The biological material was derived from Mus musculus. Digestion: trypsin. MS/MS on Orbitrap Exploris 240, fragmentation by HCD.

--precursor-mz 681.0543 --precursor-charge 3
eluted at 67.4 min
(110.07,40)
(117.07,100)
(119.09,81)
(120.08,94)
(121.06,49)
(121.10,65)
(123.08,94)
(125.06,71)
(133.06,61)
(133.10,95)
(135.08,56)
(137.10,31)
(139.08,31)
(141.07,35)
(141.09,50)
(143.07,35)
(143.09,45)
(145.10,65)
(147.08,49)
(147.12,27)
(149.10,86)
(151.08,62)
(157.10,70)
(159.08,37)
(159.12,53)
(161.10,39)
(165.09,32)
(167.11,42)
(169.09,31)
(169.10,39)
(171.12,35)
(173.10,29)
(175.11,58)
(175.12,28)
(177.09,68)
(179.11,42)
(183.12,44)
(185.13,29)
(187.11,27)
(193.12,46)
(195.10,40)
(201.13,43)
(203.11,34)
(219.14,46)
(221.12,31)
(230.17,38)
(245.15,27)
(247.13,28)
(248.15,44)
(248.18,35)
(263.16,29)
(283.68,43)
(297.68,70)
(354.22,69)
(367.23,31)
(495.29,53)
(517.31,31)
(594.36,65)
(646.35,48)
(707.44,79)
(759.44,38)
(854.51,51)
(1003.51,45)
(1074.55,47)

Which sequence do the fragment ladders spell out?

The precursor m/z of 681.0543 at charge 3+ translates to a neutral mass of 2040.141 Da.

y ions: C-terminus first, starting mass water plus a proton (19.018):
y1 175.12: +156.10 = R
y ion 517.31: +342.19 = a mass that would fit R + W
y ion 646.35: +129.04 = maybe E
y ion 759.44: +113.09 = L/I
y ion 1003.51: +244.07 = a mass that would fit D + E, or M(+15.99) + P
y ion 1074.55: +71.04 = A
Remaining mass between the last y ion and MH+: 966.60 = a gap that this step does not resolve

Series: b; read from: N-terminus; start: a proton (1.007):
b1 367.23: +366.22 = H with the terminal +229.16
b2 495.29: +128.06 = Q
b3 594.36: +99.07 = V
b4 707.44: +113.08 = L/I
b5 854.51: +147.07 = F

b 854.51 plus y 1074.55 differs from the neutral mass plus two protons by 113.10 = L/I

Together the steps give (tmt)-HQVLFLA<244.07>L<129.04><342.19>R, with each open stretch written as its mass. Mass does not tell L from I, so L stands for either.

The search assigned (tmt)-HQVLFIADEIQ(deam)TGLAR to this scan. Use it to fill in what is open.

- DE: calculated 244.070, observed 244.07
- Q(deam): calculated 129.043, observed 129.04
- TGLA: calculated 342.190, observed 342.19
The peptide's calculated mass is 2040.121 Da.

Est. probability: 0.99
Fragment annotation:
110.07 → immonium H
120.08 → immonium F
175.12 → y1
230.17 → intact tag
248.15 → b2²⁺
297.68 → b3²⁺
354.22 → b4²⁺
367.23 → b1
495.29 → b2
517.31 → y5
594.36 → b3
646.35 → y6
707.44 → b4
759.44 → y7
854.51 → b5
1003.51 → y9
1074.55 → y10